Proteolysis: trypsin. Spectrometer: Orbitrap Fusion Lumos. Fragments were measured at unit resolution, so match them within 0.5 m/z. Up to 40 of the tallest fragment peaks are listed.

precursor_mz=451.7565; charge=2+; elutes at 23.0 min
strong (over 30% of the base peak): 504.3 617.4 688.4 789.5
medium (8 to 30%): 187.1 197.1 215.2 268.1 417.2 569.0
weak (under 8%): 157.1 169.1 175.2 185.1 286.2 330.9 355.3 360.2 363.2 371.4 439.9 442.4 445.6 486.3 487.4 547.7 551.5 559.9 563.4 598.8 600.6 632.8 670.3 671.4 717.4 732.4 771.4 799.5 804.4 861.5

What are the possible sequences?
- ITALSGGQR - near certain, 99%

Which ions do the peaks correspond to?
y7 688.4
y5 504.3
y8 789.5
y6 617.4
y4 417.2
b3-H2O 268.1
a2 187.1
b2 215.2
b2-H2O 197.1
y5-NH3 487.4
y8-H2O 771.4
y1-H2O 157.1
y7-NH3 671.4
y1 175.2
y3 360.2
y7-H2O 670.3